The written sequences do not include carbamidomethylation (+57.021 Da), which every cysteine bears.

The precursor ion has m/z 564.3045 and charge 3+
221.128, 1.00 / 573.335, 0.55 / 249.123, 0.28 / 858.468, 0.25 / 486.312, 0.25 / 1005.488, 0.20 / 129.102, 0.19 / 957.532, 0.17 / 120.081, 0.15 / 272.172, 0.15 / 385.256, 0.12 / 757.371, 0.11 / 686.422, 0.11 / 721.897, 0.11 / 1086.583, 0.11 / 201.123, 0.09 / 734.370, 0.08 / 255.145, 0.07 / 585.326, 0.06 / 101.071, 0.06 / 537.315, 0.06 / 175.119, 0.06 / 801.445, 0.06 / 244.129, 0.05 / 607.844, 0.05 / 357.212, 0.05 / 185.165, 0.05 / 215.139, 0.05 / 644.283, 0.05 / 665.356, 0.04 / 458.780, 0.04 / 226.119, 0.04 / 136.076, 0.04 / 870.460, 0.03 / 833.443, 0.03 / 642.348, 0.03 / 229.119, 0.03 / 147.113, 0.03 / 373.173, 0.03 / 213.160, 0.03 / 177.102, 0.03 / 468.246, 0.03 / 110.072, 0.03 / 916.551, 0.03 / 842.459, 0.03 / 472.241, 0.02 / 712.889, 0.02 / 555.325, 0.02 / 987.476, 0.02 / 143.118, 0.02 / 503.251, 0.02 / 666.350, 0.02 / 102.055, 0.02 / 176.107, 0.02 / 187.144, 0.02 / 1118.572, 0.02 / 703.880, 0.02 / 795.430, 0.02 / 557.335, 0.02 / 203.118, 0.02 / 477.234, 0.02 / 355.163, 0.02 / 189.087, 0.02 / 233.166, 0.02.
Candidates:
#1 TFLDKEVGDLSTLPR - 0.99
Modifications: none
Chemical formula: C75H123N19O25
Share of listed intensity explained: 75%
Neutral mass: 1689.892 Da
Matched peaks:
102.055 → immonium E
120.081 → immonium F
175.119 → y1+
187.144 → internal TL-CO
189.087 → internal ST
201.123 → internal LS
215.139 → internal TL
221.128 → a2+
229.119 → internal LD
244.129 → internal DK
249.123 → b2+
255.145 → y2-NH3+
272.172 → y2+
355.163 → internal DKE-H2O
357.212 → internal LDK
373.173 → internal DKE
385.256 → y3+
472.241 → internal DKEV
477.234 → b4+
503.251 → b9++
555.325 → y5-H2O+
573.335 → y5+
607.844 → y11++
665.356 → y12++
686.422 → y6+
712.889 → y13-H2O++
721.897 → y13++
734.370 → b6+
795.430 → y14++
801.445 → y7+
833.443 → b7+
858.468 → y8+
957.532 → y9+
987.476 → b9-H2O+
1005.488 → b9+
1086.583 → y10+
1118.572 → b10+

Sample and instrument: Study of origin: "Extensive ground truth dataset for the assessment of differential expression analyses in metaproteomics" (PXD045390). Proteolysis: trypsin. Spectra from Orbitrap Exploris 480, fragmentation method HCD.